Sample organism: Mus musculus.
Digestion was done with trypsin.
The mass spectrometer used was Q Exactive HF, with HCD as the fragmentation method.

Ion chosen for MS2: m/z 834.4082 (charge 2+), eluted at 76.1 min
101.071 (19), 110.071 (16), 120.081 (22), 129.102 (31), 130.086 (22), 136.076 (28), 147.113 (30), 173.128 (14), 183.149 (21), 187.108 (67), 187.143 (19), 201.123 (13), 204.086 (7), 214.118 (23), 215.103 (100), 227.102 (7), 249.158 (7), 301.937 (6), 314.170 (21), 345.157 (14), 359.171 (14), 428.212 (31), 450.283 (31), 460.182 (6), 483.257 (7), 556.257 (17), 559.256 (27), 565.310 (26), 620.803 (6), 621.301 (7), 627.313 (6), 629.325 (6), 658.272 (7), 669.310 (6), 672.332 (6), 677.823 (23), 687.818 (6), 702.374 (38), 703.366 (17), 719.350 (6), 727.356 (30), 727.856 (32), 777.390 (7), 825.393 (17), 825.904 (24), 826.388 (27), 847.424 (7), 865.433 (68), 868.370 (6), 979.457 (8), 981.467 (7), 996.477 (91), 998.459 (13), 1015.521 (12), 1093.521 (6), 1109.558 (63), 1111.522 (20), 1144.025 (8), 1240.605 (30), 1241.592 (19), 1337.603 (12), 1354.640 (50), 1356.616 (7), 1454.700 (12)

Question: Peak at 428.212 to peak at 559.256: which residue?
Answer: That is a gap of 131.044, so it matches methionine (M) (residue mass 131.040).

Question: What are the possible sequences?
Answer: DVVNMLMYHDRFK, probability 0.99

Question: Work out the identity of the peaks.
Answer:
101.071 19 ?
110.071 16 imm(H)
120.081 22 imm(F)
129.102 31 y1-H2O
130.086 22 y1-NH3
136.076 28 imm(Y)
147.113 30 y1
173.128 14 ?
183.149 21 ?
187.108 67 a2
187.143 19 ?
201.123 13 ?
204.086 7 ?
214.118 23 internal VN
215.103 100 b2
227.102 7 ?
249.158 7 ?
301.937 6 ?
314.170 21 b3
345.157 14 internal VNM
359.171 14 ?
428.212 31 b4
450.283 31 y3
460.182 6 ?
483.257 7 ?
556.257 17 ?
559.256 27 b5
565.310 26 y4
620.803 6 y9(2+)
621.301 7 y9(2+) iso1
627.313 6 ?
629.325 6 ?
658.272 7 ?
669.310 6 y10-NH3(2+)
672.332 6 ?
677.823 23 y10(2+)
687.818 6 b11(2+)
702.374 38 y5
703.366 17 ?
719.350 6 ?
727.356 30 y11(2+)
727.856 32 y11(2+) iso1
777.390 7 ?
825.393 17 ?
825.904 24 ?
826.388 27 ?
847.424 7 y6-H2O
865.433 68 y6
868.370 6 ?
979.457 8 ?
981.467 7 ?
996.477 91 y7
998.459 13 ?
1015.521 12 ?
1093.521 6 ?
1109.558 63 y8
1111.522 20 ?
1144.025 8 ?
1240.605 30 y9
1241.592 19 ?
1337.603 12 y10-NH3
1354.640 50 y10
1356.616 7 b11-H2O
1454.700 12 ?

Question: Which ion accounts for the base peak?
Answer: Assignment for m/z 215.103: b2, i.e. the first 2 residues (DV), charge 1+.